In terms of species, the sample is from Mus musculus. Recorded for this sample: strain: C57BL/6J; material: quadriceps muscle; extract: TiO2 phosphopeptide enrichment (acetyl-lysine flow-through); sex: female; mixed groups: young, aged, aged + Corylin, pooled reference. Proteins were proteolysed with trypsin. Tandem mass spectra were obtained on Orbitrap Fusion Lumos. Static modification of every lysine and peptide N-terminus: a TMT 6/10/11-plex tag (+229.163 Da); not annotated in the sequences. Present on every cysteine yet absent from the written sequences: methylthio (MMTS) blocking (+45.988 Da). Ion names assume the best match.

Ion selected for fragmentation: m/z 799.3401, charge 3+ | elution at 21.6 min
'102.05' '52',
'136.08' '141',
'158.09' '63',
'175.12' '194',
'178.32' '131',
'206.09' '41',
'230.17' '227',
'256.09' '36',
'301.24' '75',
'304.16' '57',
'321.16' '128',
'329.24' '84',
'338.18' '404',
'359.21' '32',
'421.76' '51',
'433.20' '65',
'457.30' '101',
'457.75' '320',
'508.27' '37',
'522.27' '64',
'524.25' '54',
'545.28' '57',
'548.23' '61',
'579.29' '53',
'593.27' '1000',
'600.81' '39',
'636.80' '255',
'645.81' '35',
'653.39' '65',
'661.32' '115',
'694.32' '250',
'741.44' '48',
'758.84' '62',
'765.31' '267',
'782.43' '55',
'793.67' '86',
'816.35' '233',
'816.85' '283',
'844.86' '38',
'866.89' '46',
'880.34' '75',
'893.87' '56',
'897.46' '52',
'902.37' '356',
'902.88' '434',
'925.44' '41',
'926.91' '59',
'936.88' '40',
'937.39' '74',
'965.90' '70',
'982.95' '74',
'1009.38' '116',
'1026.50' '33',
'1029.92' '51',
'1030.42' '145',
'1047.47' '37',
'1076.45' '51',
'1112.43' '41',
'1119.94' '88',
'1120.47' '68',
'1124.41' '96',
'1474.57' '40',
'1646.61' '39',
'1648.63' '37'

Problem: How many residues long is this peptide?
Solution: Its length is 19 residues.

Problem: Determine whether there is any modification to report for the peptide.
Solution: Yes, modified as follows: dehydration on S15.

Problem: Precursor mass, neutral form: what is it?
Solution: 2394.998 Da; that is (m/z − 1.00728) times 3.

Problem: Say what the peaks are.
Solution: y1 175.12 | y2 338.18 | y4 524.25 | y5 593.27 | y7 765.31 | y8 880.34 | y9 1009.38 | y10 1124.41 | b1 329.24 | b2 457.30 | b6(2+) 457.75 | b7(2+) 522.27 | b8(2+) 579.29 | b9(2+) 636.80 | b10(2+) 694.32 | b11(2+) 758.84 | b12(2+) 816.35 | b13(2+) 844.86 | b14(2+) 902.37 | b15(2+) 936.88 | b17(2+) 1029.92 | y1-NH3 158.09 | y2-NH3 321.16 | b4-NH3 653.39 | b5-NH3 782.43 | b6-NH3 897.46 | b7-NH3 1026.50 | b14-NH3(2+) 893.87 | a1 301.24 | prec-NH3(3+) 793.67 | internal S(-h2o)GE 256.09 | immonium E 102.05 | immonium Y 136.08 | whole tag 230.17 | b12(2+) iso1 816.85 | b14(2+) iso1 902.88 | b15(2+) iso1 937.39

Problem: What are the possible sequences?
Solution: VQGREDENDDEDGDS(-h2o)GEYR - 0.90

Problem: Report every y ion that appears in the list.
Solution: y1, y2, y4, y5, y7, y8, y9 and y10.

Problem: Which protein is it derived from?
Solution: Histidine-rich calcium-binding protein (Hrc, Q9WVE4), residues 258 to 276.

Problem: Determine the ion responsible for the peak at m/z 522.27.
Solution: m/z 522.27: b7(2+), the first 7 residues (VQGREDE), charge 2+.

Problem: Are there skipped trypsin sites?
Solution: missed=1; after R4.